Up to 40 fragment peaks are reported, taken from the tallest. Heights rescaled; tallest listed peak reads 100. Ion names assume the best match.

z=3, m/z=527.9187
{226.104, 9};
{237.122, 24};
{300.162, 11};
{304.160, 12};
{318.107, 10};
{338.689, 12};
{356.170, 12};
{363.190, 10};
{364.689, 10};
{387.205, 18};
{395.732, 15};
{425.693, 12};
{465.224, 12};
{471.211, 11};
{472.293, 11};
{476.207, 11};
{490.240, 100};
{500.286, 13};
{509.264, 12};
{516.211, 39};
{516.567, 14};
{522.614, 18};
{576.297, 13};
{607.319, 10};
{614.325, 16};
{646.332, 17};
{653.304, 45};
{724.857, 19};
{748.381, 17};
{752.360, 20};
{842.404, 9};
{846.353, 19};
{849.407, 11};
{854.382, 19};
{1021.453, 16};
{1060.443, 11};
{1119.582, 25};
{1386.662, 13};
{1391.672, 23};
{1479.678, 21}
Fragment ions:
304.160 y2
490.240 y3
653.304 y4
854.382 y6
387.205 b4
500.286 b5
614.325 b6
364.689 b7^2
842.404 b8
465.224 b9^2
476.207 y7-NH3^2
356.170 b7-NH3^2
ID: KGSNLNNNSYWER
Confidence: 99%
Lower-ranked matches: none
Mods: none
Molecular formula: C67H100N22O23
Calculated monoisotopic mass: 1580.7332 Da
Error: +0.7 ppm
Explained intensity: 39%
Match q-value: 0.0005
From protein: Membrane-anchored lipid-binding protein LAM1 (LAM1, P38851)

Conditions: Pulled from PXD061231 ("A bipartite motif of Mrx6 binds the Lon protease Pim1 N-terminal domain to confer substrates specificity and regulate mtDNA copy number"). Species sampled: Saccharomyces cerevisiae. Sample details: material: mitochondria. enzyme=trypsin. What were the spectra measured on? impact II. Fragments with a clear isotope pattern were recalculated as singly charged ions.